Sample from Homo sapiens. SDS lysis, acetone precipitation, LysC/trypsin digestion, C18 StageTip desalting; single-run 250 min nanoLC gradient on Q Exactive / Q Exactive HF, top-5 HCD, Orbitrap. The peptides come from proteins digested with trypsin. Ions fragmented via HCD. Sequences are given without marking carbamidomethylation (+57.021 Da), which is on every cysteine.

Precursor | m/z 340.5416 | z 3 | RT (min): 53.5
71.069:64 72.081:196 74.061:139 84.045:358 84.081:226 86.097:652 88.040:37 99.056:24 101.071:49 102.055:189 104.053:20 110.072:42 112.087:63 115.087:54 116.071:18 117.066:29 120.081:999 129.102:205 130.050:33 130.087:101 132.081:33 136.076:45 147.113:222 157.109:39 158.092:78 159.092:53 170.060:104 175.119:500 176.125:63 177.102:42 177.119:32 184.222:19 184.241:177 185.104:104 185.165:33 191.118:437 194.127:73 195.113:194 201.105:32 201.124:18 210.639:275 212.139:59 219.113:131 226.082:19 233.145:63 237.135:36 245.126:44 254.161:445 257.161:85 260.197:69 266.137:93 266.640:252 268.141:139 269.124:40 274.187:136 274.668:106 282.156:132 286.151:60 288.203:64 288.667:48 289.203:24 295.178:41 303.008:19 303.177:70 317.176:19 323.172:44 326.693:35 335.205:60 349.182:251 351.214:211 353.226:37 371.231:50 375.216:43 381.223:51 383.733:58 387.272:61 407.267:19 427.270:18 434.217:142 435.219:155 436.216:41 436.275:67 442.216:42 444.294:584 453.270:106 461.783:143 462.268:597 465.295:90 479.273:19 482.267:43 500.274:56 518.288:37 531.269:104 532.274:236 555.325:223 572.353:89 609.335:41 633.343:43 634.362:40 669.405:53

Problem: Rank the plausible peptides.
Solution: PRPPQGLVR [0.99]

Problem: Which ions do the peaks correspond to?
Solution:
72.081 Imm-V
84.045 Imm-Q-NH3
86.097 Imm-L/I
101.071 Imm-Q
112.087 Imm-R-NH3
157.109 y(1)-H2O
158.092 y(1)-NH3
175.119 y(1)
176.125 y(1) iso1
237.135 b(2)-NH3
254.161 b(2)
257.161 y(2)-NH3
274.187 y(2)
288.667 b(5)^2
317.176 b(6)^2
323.172 int PPQ
326.693 y(6)-NH3^2
335.205 y(6)^2
351.214 b(3)
375.216 y(7)-NH3^2
383.733 y(7)^2
387.272 y(3)
427.270 y(4)-NH3
444.294 y(4)
453.270 y(8)-NH3^2
461.783 y(8)^2
479.273 int RPPQ
555.325 y(5)-NH3
572.353 y(5)
633.343 b(6)
669.405 y(6)